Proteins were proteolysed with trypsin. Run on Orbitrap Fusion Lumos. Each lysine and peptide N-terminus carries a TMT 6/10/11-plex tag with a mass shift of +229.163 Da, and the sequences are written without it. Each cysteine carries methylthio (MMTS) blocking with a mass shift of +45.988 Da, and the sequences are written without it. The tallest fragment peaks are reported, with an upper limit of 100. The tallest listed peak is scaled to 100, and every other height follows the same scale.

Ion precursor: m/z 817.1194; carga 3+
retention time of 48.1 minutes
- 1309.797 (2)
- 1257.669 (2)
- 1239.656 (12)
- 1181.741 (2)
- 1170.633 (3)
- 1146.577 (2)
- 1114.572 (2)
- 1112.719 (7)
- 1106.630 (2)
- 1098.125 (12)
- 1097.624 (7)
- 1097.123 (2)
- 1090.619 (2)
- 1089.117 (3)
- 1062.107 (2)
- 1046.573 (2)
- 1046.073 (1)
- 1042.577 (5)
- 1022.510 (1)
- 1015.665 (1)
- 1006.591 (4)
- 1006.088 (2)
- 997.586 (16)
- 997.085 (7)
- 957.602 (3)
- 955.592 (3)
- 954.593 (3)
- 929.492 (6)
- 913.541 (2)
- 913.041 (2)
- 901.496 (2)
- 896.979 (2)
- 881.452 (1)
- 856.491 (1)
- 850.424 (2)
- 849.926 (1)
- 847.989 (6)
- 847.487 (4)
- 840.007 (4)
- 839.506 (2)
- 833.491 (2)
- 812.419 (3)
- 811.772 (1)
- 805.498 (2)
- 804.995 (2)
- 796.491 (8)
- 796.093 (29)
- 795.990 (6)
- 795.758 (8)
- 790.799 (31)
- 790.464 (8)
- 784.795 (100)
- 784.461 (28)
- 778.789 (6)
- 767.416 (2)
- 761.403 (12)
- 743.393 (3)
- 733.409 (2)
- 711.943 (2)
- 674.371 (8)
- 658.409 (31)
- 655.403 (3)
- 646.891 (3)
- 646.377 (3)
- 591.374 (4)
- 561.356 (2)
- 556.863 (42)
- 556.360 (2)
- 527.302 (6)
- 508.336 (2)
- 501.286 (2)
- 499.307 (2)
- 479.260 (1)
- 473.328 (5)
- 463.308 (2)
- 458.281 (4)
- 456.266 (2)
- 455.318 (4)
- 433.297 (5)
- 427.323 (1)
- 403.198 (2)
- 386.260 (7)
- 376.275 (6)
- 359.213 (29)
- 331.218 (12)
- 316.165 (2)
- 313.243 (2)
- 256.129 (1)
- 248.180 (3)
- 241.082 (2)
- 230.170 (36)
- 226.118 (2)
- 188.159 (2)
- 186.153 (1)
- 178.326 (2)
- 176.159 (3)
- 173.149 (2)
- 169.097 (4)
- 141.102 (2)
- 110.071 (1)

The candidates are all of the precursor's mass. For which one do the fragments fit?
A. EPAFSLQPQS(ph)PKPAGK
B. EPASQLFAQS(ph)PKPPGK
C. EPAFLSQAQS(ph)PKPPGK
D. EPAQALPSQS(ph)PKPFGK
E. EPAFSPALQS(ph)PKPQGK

The answer is E. Series b and y, matched ions: 8 for A, 6 for B, 7 for C, 6 for D and 17 for E.

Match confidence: 99%
Ions assigned: 230.170 is cleaved tag; 256.129 is int(SPA); 316.165 is int(PAF); 331.218 is a1; 359.213 is b1; 376.275 is y1; 403.198 is int(PAFS); 433.297 is y2; 456.266 is b2; 499.307 is a3; 508.336 is y5(2+); 527.302 is b3; 556.863 is y6(2+); 561.356 is y3; 591.374 is y7-H3PO4(2+); 646.377 is a4; 655.403 is y8-H3PO4(2+); 658.409 is y4; 674.371 is b4; 711.943 is y9-H3PO4(2+); 733.409 is a5; 743.393 is b5-H2O; 761.403 is b5; 784.461 is p-H3PO4(3+); 795.990 is y11-H3PO4(2+); 796.491 is y11-H3PO4(2+) iso1; 839.506 is y12-H3PO4(2+); 847.487 is b12-H3PO4(2+); 847.989 is b12-H3PO4(2+) iso1; 901.496 is a7; 913.041 is y13-H3PO4(2+); 913.541 is y13-H3PO4(2+) iso1; 929.492 is b7; 997.085 is y15-H3PO4(2+); 997.586 is y15-H3PO4(2+) iso1; 1015.665 is y5; 1042.577 is b8; 1046.073 is y15(2+); 1046.573 is y15(2+) iso1; 1112.719 is y6; 1170.633 is b9; 1181.741 is y7-H3PO4; 1239.656 is b10-H3PO4; 1309.797 is y8-H3PO4